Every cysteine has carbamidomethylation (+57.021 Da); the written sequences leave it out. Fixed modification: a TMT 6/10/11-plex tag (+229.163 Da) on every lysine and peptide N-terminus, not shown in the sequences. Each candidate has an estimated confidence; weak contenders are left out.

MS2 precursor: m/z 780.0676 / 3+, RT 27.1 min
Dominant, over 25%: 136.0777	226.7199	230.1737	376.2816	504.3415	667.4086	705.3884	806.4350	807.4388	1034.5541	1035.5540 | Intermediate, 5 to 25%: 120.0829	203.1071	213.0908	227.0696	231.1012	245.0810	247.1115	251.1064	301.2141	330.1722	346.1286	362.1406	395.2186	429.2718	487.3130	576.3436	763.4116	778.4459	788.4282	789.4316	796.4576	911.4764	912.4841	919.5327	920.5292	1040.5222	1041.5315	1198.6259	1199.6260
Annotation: 120.0829 is imm F, 136.0777 is imm Y, 203.1071 is int ET-CO, 213.0908 is int ET-H2O, 227.0696 is int ED-H2O, 230.1737 is intact tag, 231.1012 is int ET, 245.0810 is int ED, 301.2141 is b1, 330.1722 is int TID, 346.1286 is int TED, 376.2816 is y1, 429.2718 is b2, 487.3130 is y2-NH3, 504.3415 is y2, 576.3436 is b3, 667.4086 is y3, 705.3884 is b4, 778.4459 is y4-H2O, 788.4282 is b5-H2O, 796.4576 is y4, 806.4350 is b5, 911.4764 is y5, 912.4841 is y5 isotope, 919.5327 is b6, 920.5292 is b6 isotope, 1034.5541 is b7, 1035.5540 is b7 isotope, 1040.5222 is y6, 1041.5315 is y6 isotope
Candidate: AQFETIDYTEDEYQK
Estimated confidence: confident, 99%
Competing matches: n/a
Elemental formula: C99[13C]8H158N20[15N]2O36 | Theoretical neutral mass: 2337.1418 Da | Precursor mass error: +16.7 ppm | Matched intensity: 80% | Precursor neutral mass: 2337.181 Da

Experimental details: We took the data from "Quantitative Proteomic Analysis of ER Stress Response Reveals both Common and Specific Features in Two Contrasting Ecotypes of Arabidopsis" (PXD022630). This sample is of Arabidopsis thaliana origin. Sample conditions: material: whole seedlings. The proteins had been digested by trypsin. Mass spectrometer: Q Exactive. Fragmentation method: HCD.